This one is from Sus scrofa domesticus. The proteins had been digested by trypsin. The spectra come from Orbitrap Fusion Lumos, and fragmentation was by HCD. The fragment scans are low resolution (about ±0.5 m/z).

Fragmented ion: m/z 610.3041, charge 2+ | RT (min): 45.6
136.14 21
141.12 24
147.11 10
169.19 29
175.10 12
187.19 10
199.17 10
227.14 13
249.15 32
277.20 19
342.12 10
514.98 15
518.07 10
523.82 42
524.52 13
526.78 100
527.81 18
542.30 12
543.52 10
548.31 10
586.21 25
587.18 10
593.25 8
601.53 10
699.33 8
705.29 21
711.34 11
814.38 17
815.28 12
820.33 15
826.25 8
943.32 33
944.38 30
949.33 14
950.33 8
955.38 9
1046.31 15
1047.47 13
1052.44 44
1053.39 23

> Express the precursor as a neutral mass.
The m/z less the proton mass (1.00728), all multiplied by 2, is 1218.594 Da.

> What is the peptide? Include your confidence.
YLEDIAAQMR[Label:13C(6)15N(4)]
Reliability: 99%

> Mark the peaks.
ion	m/z
y4	514.98
y5	586.21
y6	699.33
y7	814.38
y8	943.32
b2	277.20
b6	705.29
a2	249.15
p-H2O(2+)	601.53
y5 isotope	587.18

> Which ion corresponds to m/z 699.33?
m/z 699.33 = y6; the last 6 residues (IAAQMR), charge 1+.